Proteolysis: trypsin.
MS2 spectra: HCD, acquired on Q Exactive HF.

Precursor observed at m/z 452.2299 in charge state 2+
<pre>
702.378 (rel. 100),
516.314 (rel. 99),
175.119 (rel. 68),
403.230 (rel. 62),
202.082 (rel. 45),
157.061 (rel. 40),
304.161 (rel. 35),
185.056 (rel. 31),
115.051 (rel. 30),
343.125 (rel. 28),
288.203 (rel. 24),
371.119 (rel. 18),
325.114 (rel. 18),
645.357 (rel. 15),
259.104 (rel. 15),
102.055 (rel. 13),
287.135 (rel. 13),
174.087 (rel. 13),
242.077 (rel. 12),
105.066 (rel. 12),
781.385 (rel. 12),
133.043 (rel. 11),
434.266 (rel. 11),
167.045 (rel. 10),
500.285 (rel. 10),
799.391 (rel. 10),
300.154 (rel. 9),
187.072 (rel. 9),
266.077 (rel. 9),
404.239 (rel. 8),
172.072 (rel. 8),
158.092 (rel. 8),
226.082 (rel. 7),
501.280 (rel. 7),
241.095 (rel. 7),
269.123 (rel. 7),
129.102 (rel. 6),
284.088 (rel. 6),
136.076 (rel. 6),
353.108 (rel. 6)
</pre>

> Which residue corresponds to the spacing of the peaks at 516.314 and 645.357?
Measured gap 129.043 versus residue mass 129.043: a match to glutamate (E).

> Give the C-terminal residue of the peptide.
R (arginine).

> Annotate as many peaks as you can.
y6 at 702.378; y4 at 516.314; y1 at 175.119; y3 at 403.230; b2 at 202.082; y2 at 304.161; b2-NH3 at 185.056; b4-NH3 at 371.119; y5 at 645.357; b3 at 259.104; imm(E) at 102.055; y2-NH3 at 287.135; a2 at 174.087; b3-NH3 at 242.077; y7-NH3 at 799.391; internal GEL at 300.154; internal GE at 187.072; internal NG at 172.072; y1-NH3 at 158.092; b3-H2O at 241.095

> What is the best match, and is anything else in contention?
1. SNGELVER (99%)

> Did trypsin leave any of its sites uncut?
No site was missed.

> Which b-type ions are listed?
b2 and b3.

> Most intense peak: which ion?
The peak at m/z 702.378 is assigned to y6, which represents the last 6 residues (GELVER), charge 1+.

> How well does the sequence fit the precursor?
The computed m/z is 452.2302; the error is therefore -0.6 ppm.